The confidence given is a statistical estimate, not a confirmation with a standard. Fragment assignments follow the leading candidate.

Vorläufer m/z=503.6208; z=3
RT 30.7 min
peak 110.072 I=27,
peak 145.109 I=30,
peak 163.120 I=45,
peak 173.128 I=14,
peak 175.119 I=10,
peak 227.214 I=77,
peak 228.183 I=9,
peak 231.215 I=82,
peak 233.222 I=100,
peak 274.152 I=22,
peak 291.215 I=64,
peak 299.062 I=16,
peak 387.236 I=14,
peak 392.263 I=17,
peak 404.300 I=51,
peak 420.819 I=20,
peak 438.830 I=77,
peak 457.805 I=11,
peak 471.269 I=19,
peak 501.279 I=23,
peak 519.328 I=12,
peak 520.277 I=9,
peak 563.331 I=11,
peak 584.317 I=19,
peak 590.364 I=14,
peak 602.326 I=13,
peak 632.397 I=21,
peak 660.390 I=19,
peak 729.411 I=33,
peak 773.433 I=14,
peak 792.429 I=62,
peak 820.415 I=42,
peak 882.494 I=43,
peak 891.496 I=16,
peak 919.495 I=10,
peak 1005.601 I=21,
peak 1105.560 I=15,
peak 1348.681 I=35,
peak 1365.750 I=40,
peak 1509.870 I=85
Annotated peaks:
  145.11 cleaved tag
  291.22 y1
  404.30 y2
  519.33 y3
  590.36 y4
  632.40 a3
  660.39 b3
  891.50 a5
  919.50 b5
  1105.56 b7
Best hit: (+144.10)-DK(+144.10)QC(+57.02)VADLK(+144.10), probability 99%
Modified residues: an iTRAQ 4-plex tag on the N-terminus, an iTRAQ 4-plex tag on K2, carbamidomethylation on C4 and an iTRAQ 4-plex tag on K9
Theoretical neutral mass: 1507.8394 Da
Mass error: +0.8 ppm
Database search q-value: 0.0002
Measured neutral mass: 1507.841 Da

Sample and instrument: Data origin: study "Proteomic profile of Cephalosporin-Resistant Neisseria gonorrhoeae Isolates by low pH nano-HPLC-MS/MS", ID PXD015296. The sample material stems from Neisseria gonorrhoeae. The sample: material: cells; medium: GC agar; time: 20 h growth; extract: whole-cell lysate, tryptic peptides; itraq channels: reference strain ATCC 49226 (114) and three cephalosporin-resistant clinical isolates (115, 116, 117). Proteins were digested with trypsin. The measurements were made on Q Exactive.